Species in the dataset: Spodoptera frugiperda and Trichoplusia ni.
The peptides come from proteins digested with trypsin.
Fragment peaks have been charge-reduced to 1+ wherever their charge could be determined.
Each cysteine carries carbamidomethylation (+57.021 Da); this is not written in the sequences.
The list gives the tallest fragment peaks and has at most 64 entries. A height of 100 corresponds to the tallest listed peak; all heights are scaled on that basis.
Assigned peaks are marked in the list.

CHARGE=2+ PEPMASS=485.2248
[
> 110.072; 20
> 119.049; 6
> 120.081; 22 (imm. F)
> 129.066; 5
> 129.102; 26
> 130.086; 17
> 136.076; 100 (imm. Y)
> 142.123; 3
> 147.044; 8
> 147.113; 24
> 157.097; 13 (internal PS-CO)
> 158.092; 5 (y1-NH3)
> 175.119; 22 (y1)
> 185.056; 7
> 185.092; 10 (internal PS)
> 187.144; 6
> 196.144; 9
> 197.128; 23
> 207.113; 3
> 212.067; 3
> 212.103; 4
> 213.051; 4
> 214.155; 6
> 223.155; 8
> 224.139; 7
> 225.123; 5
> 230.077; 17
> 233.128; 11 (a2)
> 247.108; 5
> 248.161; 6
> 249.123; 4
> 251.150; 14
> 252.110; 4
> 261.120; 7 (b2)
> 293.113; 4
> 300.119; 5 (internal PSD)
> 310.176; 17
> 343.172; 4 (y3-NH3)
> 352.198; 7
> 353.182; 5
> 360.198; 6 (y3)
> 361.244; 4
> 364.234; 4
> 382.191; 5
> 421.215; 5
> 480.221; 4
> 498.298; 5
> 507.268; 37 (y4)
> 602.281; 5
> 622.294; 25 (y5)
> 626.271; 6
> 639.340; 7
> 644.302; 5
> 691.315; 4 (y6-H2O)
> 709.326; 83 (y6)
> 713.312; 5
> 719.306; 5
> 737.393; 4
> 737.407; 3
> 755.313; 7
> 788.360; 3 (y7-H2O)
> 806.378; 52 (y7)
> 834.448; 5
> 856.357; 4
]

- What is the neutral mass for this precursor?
  Take the m/z, subtract 1.00728, multiply what remains by 2, and you get 968.435 Da.

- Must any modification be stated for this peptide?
  No.

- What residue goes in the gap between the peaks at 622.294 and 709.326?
  Gap of 87.032 observed, consistent with residue mass 87.032 for serine (S).

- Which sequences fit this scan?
  YPSDFNAR (99%)

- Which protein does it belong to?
  6-phosphofructo-2-kinase/fructose-2, 6-bisphosphatase isoform X1 (LOC118269058, A0A9R0EK07, Spodoptera frugiperda), residues 373 to 380; the same sequence is also encoded elsewhere (other genes: 2).

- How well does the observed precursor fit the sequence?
  theoretical_mz=485.2249; error=-0.2 ppm.

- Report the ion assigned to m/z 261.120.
  The identity of the m/z 261.120 peak is b2: the first 2 residues (YP), charge 1+.